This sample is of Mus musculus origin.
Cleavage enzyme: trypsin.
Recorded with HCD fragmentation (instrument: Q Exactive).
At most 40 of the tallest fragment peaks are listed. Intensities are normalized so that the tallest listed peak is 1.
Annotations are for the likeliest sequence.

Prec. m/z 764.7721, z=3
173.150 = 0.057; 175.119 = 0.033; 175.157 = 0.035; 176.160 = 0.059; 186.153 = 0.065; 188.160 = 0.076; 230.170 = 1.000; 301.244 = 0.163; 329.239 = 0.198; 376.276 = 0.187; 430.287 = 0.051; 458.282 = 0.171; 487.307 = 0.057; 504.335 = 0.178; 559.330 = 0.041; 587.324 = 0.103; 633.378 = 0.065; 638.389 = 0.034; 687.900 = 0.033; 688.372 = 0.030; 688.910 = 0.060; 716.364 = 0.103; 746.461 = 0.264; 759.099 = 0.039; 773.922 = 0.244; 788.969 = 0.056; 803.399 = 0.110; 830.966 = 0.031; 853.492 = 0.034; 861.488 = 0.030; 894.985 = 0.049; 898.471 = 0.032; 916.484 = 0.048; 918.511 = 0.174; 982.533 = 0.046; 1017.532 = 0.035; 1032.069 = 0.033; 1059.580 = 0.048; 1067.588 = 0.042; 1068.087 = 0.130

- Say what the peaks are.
  intact tag = 230.170, y4 = 746.461, b10++ = 773.922, b1 = 329.239, y1 = 376.276, y2 = 504.335, y6 = 918.511, b2 = 458.282, a1 = 301.244, b5 = 803.399, b3 = 587.324, b4 = 716.364, y3 = 633.378, y8++ = 688.910, y2-NH3 = 487.307, y10++ = 788.969, a2 = 430.287, b12++ = 894.985, b6 = 916.484, y13++ = 982.533, a3 = 559.330, precursor-NH3+++ = 759.099, b7 = 1017.532, y11++ = 853.492, y7++ = 638.389, b8++ = 687.900, b6-H2O = 898.471, y5 = 861.488, a4 = 688.372

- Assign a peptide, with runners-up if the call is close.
  (tmt)-VEEESITK(tmt)GDLEQK(tmt)
ID confidence: secure

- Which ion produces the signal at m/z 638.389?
  The ion y7++ accounts for m/z 638.389: the last 7 residues (KGDLEQK), charge 2+.

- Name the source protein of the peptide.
  CAP-GLY domain containing linker protein 1 (Clip1, F8WIA1), residues 444 to 457.

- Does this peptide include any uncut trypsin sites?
  Yes, 1: after K8.

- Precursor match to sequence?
  Expected m/z 764.7682; deviation +5.0 ppm.